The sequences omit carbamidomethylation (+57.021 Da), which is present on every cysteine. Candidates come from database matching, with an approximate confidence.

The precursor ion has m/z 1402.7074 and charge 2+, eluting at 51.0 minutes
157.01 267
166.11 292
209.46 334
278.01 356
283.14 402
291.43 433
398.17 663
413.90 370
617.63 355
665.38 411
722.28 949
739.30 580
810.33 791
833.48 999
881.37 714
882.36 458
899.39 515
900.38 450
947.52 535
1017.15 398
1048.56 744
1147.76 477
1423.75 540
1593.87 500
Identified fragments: y5 (665.38) | y7 (833.48) | y8 (947.52) | y9 (1048.56) | y12 (1423.75) | y14 (1593.87) | b3 (283.14) | b4 (398.17) | b10 (899.39) | b8-H2O (739.30) | b9-H2O (810.33) | b10-H2O (881.37) | b10-NH3 (882.36)
Likeliest peptide: [Delta:H(2)C(2)]-AGQDSNGTAALQAGIFDITNPALEYIK (0.40)
Measured neutral mass: 2803.400 Da

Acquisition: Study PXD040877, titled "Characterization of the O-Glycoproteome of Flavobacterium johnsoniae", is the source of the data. Source species: Flavobacterium johnsoniae UW101. The sample: strain: UW101; extract: SDS-PAGE gel bands, trypsin digest. The proteins underwent trypsin digestion. Spectrometer: Orbitrap Fusion Lumos.